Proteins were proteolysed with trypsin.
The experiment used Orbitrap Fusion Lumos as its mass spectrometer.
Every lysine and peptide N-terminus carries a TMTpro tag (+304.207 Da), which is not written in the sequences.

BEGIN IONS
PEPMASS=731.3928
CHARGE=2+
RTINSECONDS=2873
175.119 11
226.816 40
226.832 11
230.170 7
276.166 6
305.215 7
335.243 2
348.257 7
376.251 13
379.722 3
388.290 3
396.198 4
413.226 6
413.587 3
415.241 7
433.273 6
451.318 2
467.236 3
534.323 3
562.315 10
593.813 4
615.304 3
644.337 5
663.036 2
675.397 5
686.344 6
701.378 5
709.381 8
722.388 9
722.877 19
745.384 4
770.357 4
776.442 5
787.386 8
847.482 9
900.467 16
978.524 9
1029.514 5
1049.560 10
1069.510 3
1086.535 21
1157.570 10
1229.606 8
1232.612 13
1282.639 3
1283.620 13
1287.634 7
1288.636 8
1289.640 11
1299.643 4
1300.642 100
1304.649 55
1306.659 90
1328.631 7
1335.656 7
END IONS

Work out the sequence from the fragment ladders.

The 2+ precursor at m/z 731.3928 corresponds to a neutral mass of 1460.771 Da.

y ladder (C-terminus first), start = water + proton (19.018):
y1 175.119: +156.101 = R
y2 276.166: +101.047 = T
y3 413.226: +137.060 = H
y5 615.304: +202.078 = a gap, perhaps A + M, or C + V, or D + S, or T + T
y6 686.344: +71.040 = A
y7 787.386: +101.042 = T
y8 900.467: +113.081 = L/I
y9 1029.514: +129.047 = E
y10 1086.535: +57.021 = G
Last y -> MH+ (whole peptide): 375.24 = A with the terminal +304.21

b series, read from the N-terminus, starting from a proton (1.007):
b1 376.251: +375.244 = A with the terminal +304.21
b2 433.273: +57.022 = G
b3 562.315: +129.042 = E
b4 675.397: +113.082 = L/I
b5 776.442: +101.045 = T
b6 847.482: +71.040 = A
b7 978.524: +131.042 = M
b8 1049.560: +71.036 = A
Gap between the last b ion and the whole peptide (MH+, less water): 394.21 = an unassigned stretch

Peptide match AGEITAMAHTR; calc. mass 1460.773 Da. Note that the steps do not separate L from I.

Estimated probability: 99%
Fragment matches: 175.119 is y1, 276.166 is y2, 413.226 is y3, 615.304 is y5, 686.344 is y6, 787.386 is y7, 900.467 is y8, 1029.514 is y9, 1086.535 is y10, 376.251 is b1, 433.273 is b2, 562.315 is b3, 675.397 is b4, 776.442 is b5, 847.482 is b6, 978.524 is b7, 1049.560 is b8, 593.813 is b9^2+, 644.337 is b10^2+, 396.198 is y3-NH3, 467.236 is y4-NH3, 770.357 is y7-NH3, 1069.510 is y10-NH3, 348.257 is a1, 534.323 is a3, 722.388 is parent-H2O^2+, 722.877 is parent-NH3^2+, 305.215 is tag ion